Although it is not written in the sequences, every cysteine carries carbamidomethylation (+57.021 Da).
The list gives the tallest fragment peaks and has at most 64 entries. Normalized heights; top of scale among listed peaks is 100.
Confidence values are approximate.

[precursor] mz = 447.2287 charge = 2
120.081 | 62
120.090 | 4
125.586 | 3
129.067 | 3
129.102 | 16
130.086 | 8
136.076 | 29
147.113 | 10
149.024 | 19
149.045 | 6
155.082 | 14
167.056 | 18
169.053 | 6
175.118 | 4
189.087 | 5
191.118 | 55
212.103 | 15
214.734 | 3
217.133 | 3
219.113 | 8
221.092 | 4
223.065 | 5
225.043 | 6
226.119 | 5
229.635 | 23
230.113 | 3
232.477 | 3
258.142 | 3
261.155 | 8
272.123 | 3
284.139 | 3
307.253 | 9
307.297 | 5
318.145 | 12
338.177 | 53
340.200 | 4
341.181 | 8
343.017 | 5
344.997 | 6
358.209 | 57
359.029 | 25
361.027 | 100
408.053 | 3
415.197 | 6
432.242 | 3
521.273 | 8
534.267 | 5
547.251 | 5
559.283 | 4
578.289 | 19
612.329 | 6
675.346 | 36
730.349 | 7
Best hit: AFPGYPNK
Confidence in the match: firm, 99%
PTMs: none
Chemical formula: C43H60N10O11
Calculated monoisotopic mass: 892.4443 Da
Error: -1.6 ppm
Observed mass: 892.443 Da
Interpreted peaks:
147.113 → y1
261.155 → y2
358.209 → y3
521.273 → y4
578.289 → y5
675.346 → y6
338.177 → y6^2+
219.113 → b2
129.102 → y1-H2O
130.086 → y1-NH3
340.200 → y3-H2O
341.181 → y3-NH3
191.118 → a2
155.082 → internal PG
212.103 → internal PN
221.092 → internal GY
318.145 → internal PGY
415.197 → internal PGYP
120.081 → immonium F
136.076 → immonium Y

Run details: Organism of origin: Ixodes ricinus. The study asks whether mouse blood proteins taken up by Ixodes ricinus larvae persist through moulting into nymphs and during later starvation, which is relevant to alpha-Gal sensitisation by ticks. Larvae were fed on mice and moulted into nymphs, and pooled nymphs were analysed at 0, 10 and 20 weeks of starvation. Unfed larvae served as the negative control. Sample conditions: material: whole tick protein extract (pooled ticks). Enzymatic digestion was performed using trypsin. The spectra come from Q Exactive HF, and fragmentation was by HCD.